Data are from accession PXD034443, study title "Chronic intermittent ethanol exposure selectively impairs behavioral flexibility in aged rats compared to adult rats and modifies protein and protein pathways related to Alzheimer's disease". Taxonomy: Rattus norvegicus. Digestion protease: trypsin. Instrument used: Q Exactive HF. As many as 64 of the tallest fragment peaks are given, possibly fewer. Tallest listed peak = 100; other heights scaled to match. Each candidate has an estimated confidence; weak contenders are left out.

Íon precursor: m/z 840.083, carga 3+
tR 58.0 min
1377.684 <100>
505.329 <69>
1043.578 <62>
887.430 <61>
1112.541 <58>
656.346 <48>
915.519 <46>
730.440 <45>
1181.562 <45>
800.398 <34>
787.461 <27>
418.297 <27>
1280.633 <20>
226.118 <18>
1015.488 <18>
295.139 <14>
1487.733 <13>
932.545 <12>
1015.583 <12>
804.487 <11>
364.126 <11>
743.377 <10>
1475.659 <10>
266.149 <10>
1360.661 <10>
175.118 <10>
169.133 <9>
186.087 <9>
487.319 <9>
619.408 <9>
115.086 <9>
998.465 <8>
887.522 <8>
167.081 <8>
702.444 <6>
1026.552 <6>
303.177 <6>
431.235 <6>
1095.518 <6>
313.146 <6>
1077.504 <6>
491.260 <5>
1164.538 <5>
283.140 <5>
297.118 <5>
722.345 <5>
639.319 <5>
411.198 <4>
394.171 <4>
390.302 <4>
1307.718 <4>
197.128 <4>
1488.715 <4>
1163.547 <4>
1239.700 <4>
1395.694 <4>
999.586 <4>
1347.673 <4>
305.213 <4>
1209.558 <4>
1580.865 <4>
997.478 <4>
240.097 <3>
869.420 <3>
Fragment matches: {"y13-H3PO4": 1377.684, "b2": 505.329, "b7": 1043.578, "y8": 887.430, "y10": 1112.541, "y5": 656.346, "b6": 915.519, "b4": 730.440, "y11-H3PO4": 1181.562, "y7": 800.398, "b5": 787.461, "b1": 418.297, "y12-H3PO4": 1280.633, "int(PQ)": 226.118, "y9": 1015.488, "a7": 1015.583, "int(PVS(+79.97))": 364.126, "y6": 743.377, "y13": 1475.659, "y1": 175.118, "int(PV-CO)": 169.133, "int(QG)": 186.087, "b2-H2O": 487.319, "y9-NH3": 998.465, "a6": 887.522, "a4": 702.444, "b7-NH3": 1026.552, "y2": 303.177, "y3": 431.235, "y10-NH3": 1095.518, "int(PQG)": 283.140, "y5-NH3": 639.319, "int(PQGQ)": 411.198, "a1": 390.302, "int(PV)": 197.128, "b9": 1239.700, "whole tag": 305.213, "y9-H2O": 997.478, "y8-H2O": 869.420}
Call: (+304.21)-LSPQGQQPVS(+79.97)PQSGSPQQQR, almost certain
Molecular formula: C96[13C]7H170N31[15N]2O38P
Matched intensity: 84%
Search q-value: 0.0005
Source protein: Synapsin-3 (Syn3, O70441)
Position in protein: 460-479
Taxon: Rattus norvegicus
Order taken from the database: P3-Q4, P8-V9, P16-Q17